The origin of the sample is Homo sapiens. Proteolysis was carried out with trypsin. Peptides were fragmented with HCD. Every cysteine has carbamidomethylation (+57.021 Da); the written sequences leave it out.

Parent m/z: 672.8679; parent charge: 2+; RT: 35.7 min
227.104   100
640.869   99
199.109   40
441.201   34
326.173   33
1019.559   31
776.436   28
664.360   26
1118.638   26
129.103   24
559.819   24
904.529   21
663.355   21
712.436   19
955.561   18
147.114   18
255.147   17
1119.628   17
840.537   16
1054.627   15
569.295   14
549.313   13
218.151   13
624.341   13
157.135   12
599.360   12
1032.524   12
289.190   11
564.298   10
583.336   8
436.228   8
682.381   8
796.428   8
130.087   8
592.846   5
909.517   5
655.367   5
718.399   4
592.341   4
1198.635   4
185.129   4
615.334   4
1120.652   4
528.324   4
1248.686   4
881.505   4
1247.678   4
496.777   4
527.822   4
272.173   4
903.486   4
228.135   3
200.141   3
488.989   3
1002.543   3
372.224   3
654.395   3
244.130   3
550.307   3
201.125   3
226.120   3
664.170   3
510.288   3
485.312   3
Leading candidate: PEVDKLNIM(ox)AAK (99%)
PTMs: oxidation on M9
Precursor error: +7.0 ppm
Explained intensity: 87%
Measured neutral mass: 1343.721 Da
Stretches of unproven order: none
What each peak is:
227.104   100 = b2
640.869   99 = p-CH4SO 2+
199.109   40 = a2
441.201   34 = b4
326.173   33 = b3
1019.559   31 = y9
776.436   28 = y7
664.360   26 = p-NH3 2+
1118.638   26 = y10
129.103   24 = y1-H2O
559.819   24 = y10 2+
904.529   21 = y8
663.355   21 = y6
712.436   19 = y7-CH4SO
955.561   18 = y9-CH4SO
147.114   18 = y1
255.147   17 = ?
1119.628   17 = ?
840.537   16 = y8-CH4SO
1054.627   15 = y10-CH4SO
569.295   14 = b5
549.313   13 = y5
218.151   13 = y2
624.341   13 = y11 2+
157.135   12 = ?
599.360   12 = y6-CH4SO
1032.524   12 = ?
289.190   11 = y3
564.298   10 = b10 2+
583.336   8 = ?
436.228   8 = y4
682.381   8 = b6
796.428   8 = b7
130.087   8 = y1-NH3
592.846   5 = y11-CH4SO 2+ iso1
909.517   5 = b8
655.367   5 = ?
718.399   4 = ?
592.341   4 = y11-CH4SO 2+
1198.635   4 = b11
185.129   4 = ?
615.334   4 = y11-H2O 2+
1120.652   4 = ?
528.324   4 = y10-CH4SO 2+ iso1
1248.686   4 = y11 iso1
881.505   4 = ?
1247.678   4 = y11
496.777   4 = ?
527.822   4 = y10-CH4SO 2+
272.173   4 = ?
903.486   4 = ?
228.135   3 = internal LN
200.141   3 = y2-H2O
488.989   3 = ?
1002.543   3 = y9-NH3
372.224   3 = y4-CH4SO
654.395   3 = ?
244.130   3 = internal DK
550.307   3 = ?
201.125   3 = y2-NH3
226.120   3 = ?
664.170   3 = ?
510.288   3 = y9 2+
485.312   3 = y5-CH4SO